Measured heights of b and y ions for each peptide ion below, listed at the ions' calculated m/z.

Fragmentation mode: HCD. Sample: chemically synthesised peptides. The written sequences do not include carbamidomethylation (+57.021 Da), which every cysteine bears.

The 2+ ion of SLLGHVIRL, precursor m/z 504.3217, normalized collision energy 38
1) 132.102:0.9 y1
2) 201.123:34.9 b2
3) 288.203:10.4 y2
4) 314.207:1.6 b3
5) 319.211:26.2 y5²⁺
6) 347.722:29.1 y6²⁺
7) 371.229:0.5 b4
8) 401.287:20.8 y3
9) 404.264:10.9 y7²⁺
10) 438.774:0.7 b8²⁺
11) 460.806:1.3 y8²⁺
12) 500.355:39.7 y4
13) 508.288:2.4 b5
14) 607.356:1.7 b6
15) 637.414:18.2 y5
16) 694.436:100.0 y6
17) 807.520:57.8 y7
18) 920.604:1.2 y8

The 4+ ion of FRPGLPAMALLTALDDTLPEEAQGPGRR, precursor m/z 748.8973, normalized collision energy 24
1) 175.119:1.7 y1
2) 286.171:0.6 b5²⁺
3) 304.177:2.9 b2
4) 334.698:2.1 b6²⁺
5) 370.216:2.9 b7²⁺
6) 435.731:9.8 y8²⁺
7) 435.736:9.8 b8²⁺
8) 471.255:55.0 b9²⁺
9) 527.797:65.8 b10²⁺
10) 548.778:8.2 y10²⁺
11) 551.945:1.2 y15³⁺
12) 571.335:7.5 b5
13) 575.624:1.7 y16³⁺
14) 584.339:44.7 b11²⁺
15) 605.320:7.8 y11²⁺
16) 609.306:5.7 y17³⁺
17) 634.863:33.6 b12²⁺
18) 647.001:9.8 y18³⁺
19) 655.844:9.0 y12²⁺
20) 670.374:18.6 y6
21) 670.381:18.6 b13²⁺
22) 684.695:2.3 y19³⁺
23) 713.358:16.7 y13²⁺
24) 726.923:11.5 b14²⁺
25) 739.425:6.6 b7
26) 741.411:1.4 y7
27) 770.871:60.7 y14²⁺
28) 784.437:3.8 b15²⁺
29) 827.413:85.3 y15²⁺
30) 862.932:63.1 y16²⁺
31) 870.454:5.2 y8
32) 870.465:5.2 b8
33) 913.456:100.0 y17²⁺
34) 941.503:18.1 b9
35) 969.998:34.9 y18²⁺
36) 1026.540:7.6 y19²⁺
37) 1054.587:16.1 b10
38) 1062.058:3.5 y20²⁺
39) 1062.064:3.5 b20²⁺
40) 1167.671:3.6 b11

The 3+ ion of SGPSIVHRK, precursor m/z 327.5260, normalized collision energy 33
1) 145.061:26.3 b2
2) 147.113:14.6 y1
3) 220.640:7.8 y3²⁺
4) 242.114:15.1 b3
5) 270.174:17.1 y4²⁺
6) 303.214:16.0 y2
7) 326.716:6.5 y5²⁺
8) 370.232:22.9 y6²⁺
9) 418.759:8.7 y7²⁺
10) 440.273:58.5 y3
11) 539.341:100.0 y4
12) 652.425:30.0 y5
13) 739.457:72.2 y6

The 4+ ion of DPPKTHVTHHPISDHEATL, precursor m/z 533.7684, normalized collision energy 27
1) 132.102:46.1 y1
2) 213.087:17.7 b2
3) 233.150:40.5 y2
4) 491.746:42.5 y9²⁺
5) 521.595:6.7 b14³⁺
6) 567.281:18.2 b15³⁺
7) 575.791:22.7 b10²⁺
8) 610.296:16.3 b16³⁺
9) 628.805:5.5 y11²⁺
10) 633.975:18.9 b17³⁺
11) 640.662:100.0 y17³⁺
12) 676.341:8.2 b6
13) 679.328:17.0 y12²⁺
14) 728.863:10.1 y13²⁺
15) 772.347:16.2 y7
16) 982.484:14.4 y9

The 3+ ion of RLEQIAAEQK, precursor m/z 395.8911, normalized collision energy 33
1) 147.113:24.0 y1
2) 270.192:19.2 b2
3) 275.171:20.7 y2
4) 399.235:66.3 b3
5) 404.214:7.2 y3
6) 475.251:33.1 y4
7) 527.294:100.0 b4
8) 546.288:39.5 y5
9) 640.378:14.8 b5
10) 659.372:5.2 y6
11) 711.415:2.3 b6

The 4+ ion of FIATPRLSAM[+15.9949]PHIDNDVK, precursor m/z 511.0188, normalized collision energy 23
1) 147.113:3.4 y1
2) 246.181:12.3 y2
3) 261.160:10.0 b2
4) 469.241:1.3 y8²⁺
5) 475.251:1.4 y4
6) 536.944:1.1 y14³⁺
7) 570.626:4.2 y15³⁺
8) 590.278:0.5 y5
9) 594.305:100.0 y16³⁺
10) 599.298:1.7 b16³⁺
11) 632.000:15.2 y17³⁺
12) 703.362:1.4 y6
13) 804.912:0.6 y14²⁺
14) 898.443:0.9 b16²⁺
15) 937.474:1.1 y8

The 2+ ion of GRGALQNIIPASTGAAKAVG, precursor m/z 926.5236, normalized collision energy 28
1) 214.130:2.2 b2
2) 374.240:13.1 y4
3) 445.277:5.4 y5
4) 583.331:4.6 b6
5) 668.870:4.2 b14²⁺
6) 674.383:2.2 y8
7) 697.374:3.5 b7
8) 704.389:6.8 b15²⁺
9) 739.907:7.4 b16²⁺
10) 761.415:1.9 y9
11) 803.955:6.5 b17²⁺
12) 810.458:14.3 b8
13) 839.473:100.0 b18²⁺
14) 889.008:50.8 b19²⁺
15) 923.542:93.9 b9
16) 929.505:26.1 y11
17) 1042.589:3.3 y12
18) 1091.632:8.7 b11
19) 1178.664:5.2 b12
20) 1279.712:6.3 b13
21) 1336.733:5.7 b14
22) 1407.770:14.6 b15
23) 1478.807:25.6 b16

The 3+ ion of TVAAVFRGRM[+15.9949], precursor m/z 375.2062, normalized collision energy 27
1) 166.053:0.6 y1
2) 201.123:8.5 b2
3) 272.160:0.5 b3
4) 341.676:0.4 y5²⁺
5) 379.176:0.8 y3
6) 391.211:1.5 y6²⁺
7) 426.729:6.9 y7²⁺
8) 462.248:100.0 y8²⁺
9) 479.783:9.0 b9²⁺
10) 511.782:12.2 y9²⁺
11) 682.345:0.2 y5

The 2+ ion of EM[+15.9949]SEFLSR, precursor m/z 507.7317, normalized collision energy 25
1) 175.119:10.7 y1
2) 261.655:0.7 y4²⁺
3) 262.151:75.7 y2
4) 277.085:17.8 b2
5) 326.177:0.1 y5²⁺
6) 364.117:2.7 b3
7) 369.693:4.2 y6²⁺
8) 375.235:66.5 y3
9) 443.210:8.9 y7²⁺
10) 493.160:1.4 b4
11) 522.303:94.0 y4
12) 640.228:0.6 b5
13) 651.346:24.6 y5
14) 738.378:100.0 y6
15) 753.312:0.4 b6
16) 885.413:1.0 y7

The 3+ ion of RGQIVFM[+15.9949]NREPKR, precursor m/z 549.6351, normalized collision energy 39
1) 175.119:100.0 y1
2) 200.637:2.3 y3²⁺
3) 277.674:4.4 b5²⁺
4) 342.188:22.6 b3
5) 343.209:2.5 y5²⁺
6) 400.267:38.9 y3
7) 455.272:38.4 b4
8) 529.309:13.8 y4
9) 547.282:2.3 y8²⁺
10) 554.341:35.1 b5
11) 559.798:3.8 b9²⁺
12) 624.319:2.7 b10²⁺
13) 701.409:12.5 b6
14) 736.893:7.0 b12²⁺
15) 745.898:4.9 y12²⁺
16) 848.445:4.5 b7